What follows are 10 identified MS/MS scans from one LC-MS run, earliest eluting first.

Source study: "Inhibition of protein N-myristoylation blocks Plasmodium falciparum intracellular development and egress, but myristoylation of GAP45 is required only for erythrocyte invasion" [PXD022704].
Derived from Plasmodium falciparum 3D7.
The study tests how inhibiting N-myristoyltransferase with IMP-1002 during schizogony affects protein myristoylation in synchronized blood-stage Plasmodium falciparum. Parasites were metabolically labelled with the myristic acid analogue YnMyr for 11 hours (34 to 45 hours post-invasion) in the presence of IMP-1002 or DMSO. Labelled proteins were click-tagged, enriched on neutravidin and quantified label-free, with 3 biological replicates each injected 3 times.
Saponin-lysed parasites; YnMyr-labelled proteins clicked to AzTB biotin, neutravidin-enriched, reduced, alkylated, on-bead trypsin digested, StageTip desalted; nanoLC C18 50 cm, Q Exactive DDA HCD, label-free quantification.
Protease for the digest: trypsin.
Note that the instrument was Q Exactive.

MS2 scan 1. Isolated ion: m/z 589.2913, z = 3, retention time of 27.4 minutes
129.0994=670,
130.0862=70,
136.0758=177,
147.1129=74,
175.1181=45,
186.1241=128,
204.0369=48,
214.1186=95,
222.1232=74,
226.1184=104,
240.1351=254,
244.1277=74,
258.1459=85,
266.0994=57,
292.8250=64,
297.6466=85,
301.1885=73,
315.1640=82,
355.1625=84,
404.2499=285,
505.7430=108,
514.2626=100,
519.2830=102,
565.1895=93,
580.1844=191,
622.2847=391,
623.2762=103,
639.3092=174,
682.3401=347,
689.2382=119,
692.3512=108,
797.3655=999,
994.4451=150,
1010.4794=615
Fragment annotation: y1 (147.1129) | y3 (404.2499) | y4 (519.2830) | y5 (682.3401) | y6 (797.3655) | y8 (1010.4794) | y8^2 (505.7430) | b2 (258.1459) | y1-17 (130.0862) | b2-18 (240.1351) | b3-18 (355.1625) | b6-18 (639.3092) | internal VN-28 (186.1241) | internal VN (214.1186) | internal KD (244.1277) | imm Y (136.0758)
Rank 1: EKDNGLVNVDYDKEK
Assignment confidence: 99%
PTMs: none
Elemental formula: C75H120N20O29
Source protein: Acyl-CoA synthetase (PF3D7_0731600, Q8I6Z1)
Protein positions: 234-248
Precursor neutral mass: 1764.852 Da
Order not fixed by the main ion series: E1-K2, D3-V7, N8-V9, K13-E14

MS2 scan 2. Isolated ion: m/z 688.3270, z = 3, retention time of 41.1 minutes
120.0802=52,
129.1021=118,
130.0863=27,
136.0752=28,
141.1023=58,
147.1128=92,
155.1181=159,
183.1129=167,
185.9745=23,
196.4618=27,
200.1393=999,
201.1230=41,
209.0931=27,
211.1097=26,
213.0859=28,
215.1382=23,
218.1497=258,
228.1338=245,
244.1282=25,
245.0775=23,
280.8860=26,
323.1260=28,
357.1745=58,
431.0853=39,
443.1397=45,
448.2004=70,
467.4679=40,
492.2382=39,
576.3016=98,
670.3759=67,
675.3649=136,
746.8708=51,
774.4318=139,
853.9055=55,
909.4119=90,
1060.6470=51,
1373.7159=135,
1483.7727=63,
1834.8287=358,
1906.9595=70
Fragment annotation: y1 (147.1128) | y2 (218.1497) | y4 (448.2004) | y5 (576.3016) | y6 (675.3649) | y7 (774.4318) | y15^2 (853.9055) | b2 (228.1338) | b3 (357.1745) | y1-18 (129.1021) | y1-17 (130.0863) | y2-17 (201.1230) | y16-18^2 (909.4119) | b2-17 (211.1097) | a2 (200.1393) | internal TL (215.1382) | internal KD (244.1282) | internal DE (245.0775)
Rank 1: NIETDDEEETLVVKDDAK
Assignment confidence: 90%
PTMs: none
Elemental formula: C85H139N21O38
Source protein: Mature parasite-infected erythrocyte surface antigen (PF3D7_0500800, Q8I492)
Protein positions: 445-462
Precursor neutral mass: 2061.959 Da
Order not fixed by the main ion series: N1-I2, T4-L11

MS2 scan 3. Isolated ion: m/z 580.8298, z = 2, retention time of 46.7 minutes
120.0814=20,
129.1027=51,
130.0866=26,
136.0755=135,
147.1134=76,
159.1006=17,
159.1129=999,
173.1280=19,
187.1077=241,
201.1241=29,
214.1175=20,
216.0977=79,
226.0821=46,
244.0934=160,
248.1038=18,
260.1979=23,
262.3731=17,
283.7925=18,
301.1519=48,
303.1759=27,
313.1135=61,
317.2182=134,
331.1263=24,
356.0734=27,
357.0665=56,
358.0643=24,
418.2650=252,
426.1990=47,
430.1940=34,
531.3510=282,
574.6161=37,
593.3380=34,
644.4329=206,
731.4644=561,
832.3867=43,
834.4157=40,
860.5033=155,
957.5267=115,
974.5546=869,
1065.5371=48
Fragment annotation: y1 (147.1134) | y2 (260.1979) | y3 (317.2182) | y4 (418.2650) | y5 (531.3510) | y6 (644.4329) | y7 (731.4644) | y8 (860.5033) | y9 (974.5546) | b2 (187.1077) | b3 (301.1519) | b4 (430.1940) | y1-18 (129.1027) | y1-17 (130.0866) | y9-17 (957.5267) | a2 (159.1129) | internal SI-28 (173.1280) | internal SI (201.1241) | internal VN (214.1175) | internal NE-28 (216.0977) | internal NE-18 (226.0821) | internal NE (244.0934) | internal NES-18 (313.1135) | internal NES (331.1263)
Rank 1: SVNESIITGIK
Assignment confidence: 99%
PTMs: none
Elemental formula: C50H89N13O18
Source protein: ATP synthase subunit alpha (PF3D7_0217100, O96252)
Protein positions: 180-190
Precursor neutral mass: 1159.645 Da
Order not fixed by the main ion series: S1-V2

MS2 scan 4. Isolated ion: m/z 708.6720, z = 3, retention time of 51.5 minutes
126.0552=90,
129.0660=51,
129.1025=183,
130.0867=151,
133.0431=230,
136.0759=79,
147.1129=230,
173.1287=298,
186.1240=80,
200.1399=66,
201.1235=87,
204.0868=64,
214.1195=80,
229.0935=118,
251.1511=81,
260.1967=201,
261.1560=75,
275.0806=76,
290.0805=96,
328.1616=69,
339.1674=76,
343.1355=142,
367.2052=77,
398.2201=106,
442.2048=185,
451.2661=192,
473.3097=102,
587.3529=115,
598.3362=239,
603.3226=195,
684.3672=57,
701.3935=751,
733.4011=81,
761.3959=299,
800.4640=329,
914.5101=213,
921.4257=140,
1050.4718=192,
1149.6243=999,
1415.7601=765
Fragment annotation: y1 (147.1129) | y2 (260.1967) | y4 (473.3097) | y5 (587.3529) | y6 (701.3935) | y7 (800.4640) | y8 (914.5101) | b2 (201.1235) | b4 (451.2661) | b5 (598.3362) | b6 (761.3959) | b7 (921.4257) | b8 (1050.4718) | y1-18 (129.1025) | y1-17 (130.0867) | y6-17 (684.3672) | a2 (173.1287) | a6 (733.4011) | internal NV-28 (186.1240) | internal NV (214.1195) | internal NN (229.0935) | internal IH (251.1511) | internal C(+57.02)N (275.0806) | internal C(+57.02)E (290.0805) | internal NVN (328.1616) | internal NNN (343.1355) | internal IHF (398.2201) | internal NVNN (442.2048) | imm C(cam) (133.0431) | imm Y (136.0759)
Rank 1: SIIHFYC(+57.02)EC(+57.02)NVNNNVIK
Assignment confidence: 99%
PTMs: carbamidomethylation on C7 and carbamidomethylation on C9
Elemental formula: C92H142N26O28S2
Source protein: Merozoite surface protein P92 (PF92, Q8ID66)
Protein positions: 683-699
Precursor neutral mass: 2122.994 Da
Order not fixed by the main ion series: S1-I2, I3-H4, N14-V15

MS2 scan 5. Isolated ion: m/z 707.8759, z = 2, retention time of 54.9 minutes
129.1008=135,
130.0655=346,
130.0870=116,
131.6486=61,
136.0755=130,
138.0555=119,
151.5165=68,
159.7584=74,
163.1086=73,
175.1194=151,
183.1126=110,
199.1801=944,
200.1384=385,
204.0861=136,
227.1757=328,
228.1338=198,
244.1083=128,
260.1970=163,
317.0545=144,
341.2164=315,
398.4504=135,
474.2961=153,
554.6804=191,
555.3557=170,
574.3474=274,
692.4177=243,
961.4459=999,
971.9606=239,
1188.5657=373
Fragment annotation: y2 (260.1970) | y4 (474.2961) | y8 (961.4459) | y10 (1188.5657) | b2 (227.1757) | b3 (341.2164) | y1-18 (129.1008) | y1-17 (130.0870) | a2 (199.1801) | internal LN-28 (200.1384) | internal LN (228.1338)
Rank 1: ILNINEDEDVIK
Assignment confidence: 85%
Could also be: ILNDIINEDDIK (5%)
More than one sequence is compatible with the scan.
PTMs: none
Elemental formula: C61H103N15O23
Source protein: Rhoptry protein (PF3D7_1466900, Q8IKG8)
Protein positions: 276-287
Precursor neutral mass: 1413.737 Da
Order not fixed by the main ion series: N5-E8, D9-V10, I11-K12

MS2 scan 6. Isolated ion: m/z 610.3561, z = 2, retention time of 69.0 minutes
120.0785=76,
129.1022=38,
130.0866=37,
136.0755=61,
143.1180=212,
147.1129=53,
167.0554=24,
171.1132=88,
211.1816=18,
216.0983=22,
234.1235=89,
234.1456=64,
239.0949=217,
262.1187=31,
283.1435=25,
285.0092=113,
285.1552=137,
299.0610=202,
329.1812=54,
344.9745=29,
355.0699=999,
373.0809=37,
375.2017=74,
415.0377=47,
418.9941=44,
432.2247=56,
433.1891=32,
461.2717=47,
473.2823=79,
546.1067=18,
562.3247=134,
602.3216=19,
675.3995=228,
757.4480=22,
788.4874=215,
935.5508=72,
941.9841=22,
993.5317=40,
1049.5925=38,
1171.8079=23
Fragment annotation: y1 (147.1129) | y2 (234.1456) | y4 (461.2717) | y5 (562.3247) | y6 (675.3995) | y7 (788.4874) | y8 (935.5508) | y9 (1049.5925) | b2 (171.1132) | b3 (285.1552) | b4 (432.2247) | y1-18 (129.1022) | y1-17 (130.0866) | a2 (143.1180) | internal LTN (329.1812) | internal INF (375.2017) | imm F (120.0785)
Rank 1: GINFLLTNISK
Assignment confidence: 99%
PTMs: none
Elemental formula: C56H94N14O16
Source protein: Basal complex transmembrane protein 2 (PF3D7_0704100, C0H4K4)
Protein positions: 804-814
Precursor neutral mass: 1218.698 Da
Order not fixed by the main ion series: G1-I2, N8-I9

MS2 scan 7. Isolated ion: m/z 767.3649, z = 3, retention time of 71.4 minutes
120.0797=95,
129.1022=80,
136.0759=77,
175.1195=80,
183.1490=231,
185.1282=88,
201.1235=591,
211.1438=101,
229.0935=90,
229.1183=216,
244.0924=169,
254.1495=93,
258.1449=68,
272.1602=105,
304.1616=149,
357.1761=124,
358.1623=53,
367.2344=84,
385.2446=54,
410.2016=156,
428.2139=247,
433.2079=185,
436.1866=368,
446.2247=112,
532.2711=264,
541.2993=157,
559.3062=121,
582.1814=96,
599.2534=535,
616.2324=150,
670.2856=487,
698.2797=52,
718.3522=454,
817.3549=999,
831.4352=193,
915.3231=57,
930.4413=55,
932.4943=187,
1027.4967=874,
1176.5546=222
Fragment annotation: y3 (436.1866) | y4 (599.2534) | y5 (670.2856) | y6 (817.3549) | y7 (930.4413) | y8 (1027.4967) | b5 (446.2247) | b6 (559.3062) | y1-18 (129.1022) | y2-18 (258.1449) | b3-18 (244.0924) | b4-18 (357.1761) | b5-18 (428.2139) | b6-18 (541.2993) | internal PI-28 (183.1490) | internal LA (185.1282) | internal SL (201.1235) | internal PI (211.1438) | internal NN (229.0935) | internal SLA-18 (254.1495) | internal SLA (272.1602) | internal SLAL (385.2446) | imm F (120.0797) | imm Y (136.0759)
Rank 1: SSSLALVGTNNNDPIFAYC(+57.02)EK
Assignment confidence: 90%
PTMs: carbamidomethylation on C19
Elemental formula: C99H154N26O35S
Source protein: Rhoptry-associated protein 2 (PF3D7_0501600, Q8I484)
Protein positions: 259-279
Precursor neutral mass: 2299.073 Da
Order not fixed by the main ion series: S1-A5, V7-D13, C19-K21
Probable co-eluting peptide: DLEDETLWVEER (2+, m/z 767.36): y1 (175.1195) | b2 (229.1183) | y2 (304.1616) | b3 (358.1623) | y3 (433.2079) | y4 (532.2711) | y5 (718.3522) | y6 (831.4352) | y9 (1176.5546)

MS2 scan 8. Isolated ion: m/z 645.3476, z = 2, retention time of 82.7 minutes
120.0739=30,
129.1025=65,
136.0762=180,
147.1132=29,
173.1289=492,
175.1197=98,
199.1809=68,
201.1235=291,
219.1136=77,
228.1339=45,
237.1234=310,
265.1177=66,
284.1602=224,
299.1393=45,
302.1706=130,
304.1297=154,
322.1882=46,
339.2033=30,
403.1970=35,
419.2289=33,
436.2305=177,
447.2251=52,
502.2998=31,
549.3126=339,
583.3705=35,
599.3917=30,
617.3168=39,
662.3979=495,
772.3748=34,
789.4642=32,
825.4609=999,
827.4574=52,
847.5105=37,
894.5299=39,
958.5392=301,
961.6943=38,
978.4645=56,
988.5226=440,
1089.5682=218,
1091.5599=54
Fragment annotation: y1 (175.1197) | y2 (322.1882) | y3 (436.2305) | y4 (549.3126) | y5 (662.3979) | y6 (825.4609) | y7 (988.5226) | y8 (1089.5682) | b2 (201.1235) | b3 (302.1706) | b3-18 (284.1602) | b4-18 (447.2251) | a2 (173.1289) | internal LN (228.1339) | internal TY-28 (237.1234) | internal TY (265.1177) | imm Y (136.0762)
Rank 1: SLTYYLLNFR
Assignment confidence: 99%
PTMs: none
Elemental formula: C62H92N14O16
Source protein: Uncharacterized protein (PF3D7_0811600, Q8IAV1)
Protein positions: 462-471
Precursor neutral mass: 1288.681 Da
Order not fixed by the main ion series: S1-L2

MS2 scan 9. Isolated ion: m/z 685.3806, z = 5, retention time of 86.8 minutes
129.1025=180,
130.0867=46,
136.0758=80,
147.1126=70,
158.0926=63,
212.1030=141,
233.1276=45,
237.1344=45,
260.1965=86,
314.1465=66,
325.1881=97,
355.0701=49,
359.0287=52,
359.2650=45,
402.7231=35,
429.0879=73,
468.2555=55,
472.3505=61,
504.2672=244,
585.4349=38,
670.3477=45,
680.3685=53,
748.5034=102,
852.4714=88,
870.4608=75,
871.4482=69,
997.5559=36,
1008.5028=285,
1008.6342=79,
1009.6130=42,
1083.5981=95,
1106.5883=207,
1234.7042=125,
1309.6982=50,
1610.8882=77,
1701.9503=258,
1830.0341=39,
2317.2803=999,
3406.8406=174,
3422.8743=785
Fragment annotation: y1 (147.1126) | y2 (260.1965) | y3 (359.2650) | y4 (472.3505) | y5 (585.4349) | y6 (748.5034) | y10 (1234.7042) | y14 (1701.9503) | y15 (1830.0341) | y19 (2317.2803) | b3 (314.1465) | b6 (670.3477) | b8 (870.4608) | b9^2 (504.2672) | b10 (1106.5883) | y1-18 (129.1025) | y1-17 (130.0867) | y27-17^2 (1610.8882) | b8-18 (852.4714) | a2 (158.0926) | precursor (3422.8743) | internal PN (212.1030) | internal HV (237.1344) | internal PNI (325.1881) | internal KPQN (468.2555) | imm Y (136.0758)
Rank 1: NAQLKDSIHVPNIYKPQNKPEPYYLIVLK
Assignment confidence: 99%
PTMs: none
Elemental formula: C160H252N40O43
Source protein: Merozoite surface protein 1 (MSP1, Q8I0U8)
Protein positions: 660-688
Precursor neutral mass: 3421.867 Da
Order not fixed by the main ion series: N1-Q3, L4-D6, S7-I8, P11-Y14, P16-K19, P20-Y23

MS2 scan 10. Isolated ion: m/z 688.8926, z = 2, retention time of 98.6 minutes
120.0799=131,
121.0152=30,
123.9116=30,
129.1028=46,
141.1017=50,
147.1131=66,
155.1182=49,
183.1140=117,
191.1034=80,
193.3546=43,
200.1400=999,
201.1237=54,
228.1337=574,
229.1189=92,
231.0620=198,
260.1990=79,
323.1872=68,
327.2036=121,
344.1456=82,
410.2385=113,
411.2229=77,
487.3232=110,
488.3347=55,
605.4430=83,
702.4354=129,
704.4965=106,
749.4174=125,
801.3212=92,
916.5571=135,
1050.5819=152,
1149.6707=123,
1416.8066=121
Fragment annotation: y1 (147.1131) | y2 (260.1990) | y4 (487.3232) | y6 (749.4174) | y9 (1050.5819) | y10 (1149.6707) | b2 (228.1337) | b3 (327.2036) | y1-18 (129.1028) | a2 (200.1400) | imm F (120.0799)
Rank 1: NIVSTLFDNILK
Assignment confidence: 99%
PTMs: none
Elemental formula: C63H105N15O19
Source protein: AP complex subunit beta (PF3D7_0730200, Q8IBF8)
Protein positions: 497-508
Precursor neutral mass: 1375.771 Da
Order not fixed by the main ion series: N1-I2, S4-L6, F7-D8, N9-I10